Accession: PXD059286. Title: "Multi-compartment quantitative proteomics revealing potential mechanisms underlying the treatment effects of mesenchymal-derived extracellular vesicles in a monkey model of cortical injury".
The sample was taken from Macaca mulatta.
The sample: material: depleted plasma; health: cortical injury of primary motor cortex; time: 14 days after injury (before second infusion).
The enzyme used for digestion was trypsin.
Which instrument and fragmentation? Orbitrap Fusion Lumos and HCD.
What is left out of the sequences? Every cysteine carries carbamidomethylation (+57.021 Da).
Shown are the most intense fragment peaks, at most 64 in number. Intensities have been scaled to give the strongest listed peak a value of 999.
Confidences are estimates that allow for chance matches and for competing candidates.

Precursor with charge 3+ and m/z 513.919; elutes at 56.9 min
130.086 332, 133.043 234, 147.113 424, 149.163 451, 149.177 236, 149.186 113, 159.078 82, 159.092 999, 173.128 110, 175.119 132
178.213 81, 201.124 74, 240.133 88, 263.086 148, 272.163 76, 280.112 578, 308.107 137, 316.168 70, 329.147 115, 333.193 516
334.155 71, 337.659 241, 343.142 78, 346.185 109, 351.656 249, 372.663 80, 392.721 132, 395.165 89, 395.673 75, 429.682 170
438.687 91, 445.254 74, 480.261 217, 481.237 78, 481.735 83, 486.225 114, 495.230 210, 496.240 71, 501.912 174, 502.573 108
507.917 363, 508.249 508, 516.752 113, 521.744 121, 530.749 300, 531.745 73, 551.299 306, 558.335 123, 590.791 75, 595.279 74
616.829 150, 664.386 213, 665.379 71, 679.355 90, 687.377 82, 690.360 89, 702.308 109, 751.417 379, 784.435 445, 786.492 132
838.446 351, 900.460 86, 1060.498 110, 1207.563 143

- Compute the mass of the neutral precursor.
  1538.735 Da, obtained as 3 × (m/z − 1.00728).

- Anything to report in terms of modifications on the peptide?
  Nope.

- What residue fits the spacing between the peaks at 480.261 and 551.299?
  Between the peaks lies a gap of 71.038, matching alanine (A), for which the residue mass is 71.037.

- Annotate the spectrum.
  y1 +K (147.113); y2 +W (333.193); y3 +F (480.261); y4 +A (551.299); y5 +L (664.386); y6 +S (751.417); y7 +S (838.446); y10^2+ +KEH (616.829); y11^2+ +F (690.360); b2 +CF (308.107); b5 +KEH (702.308); b5^2+ (351.656); b7^2+ +SS (438.687); b8^2+ +L (495.230); b9 +A (1060.498); b9^2+ (530.749); b10 +F (1207.563); y1-17 (130.086); y2-17 (316.168); b5-17^2+ (343.142); b7-18^2+ (429.682); b8-18^2+ (486.225); b9-18^2+ (521.744); b10-18^2+ (595.279); a1 (133.043); a2 (280.112); parent-18^3+ (507.917); parent-17^3+ (508.249); internal-SL-28 (173.128); internal-SL (201.124); internal-SLA (272.163); internal-FW (334.155); W immonium (159.092)

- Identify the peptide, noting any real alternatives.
  * CFKEHSSLAFWK [99%]

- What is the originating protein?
  Beta-2-glycoprotein 1 (APOH, F6UM69), residues 351 to 362; number of other genes with the same peptide: 1.

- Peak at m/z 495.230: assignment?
  m/z 495.230 represents b8^2+, namely the first 8 residues (CFKEHSSL), charge 2+.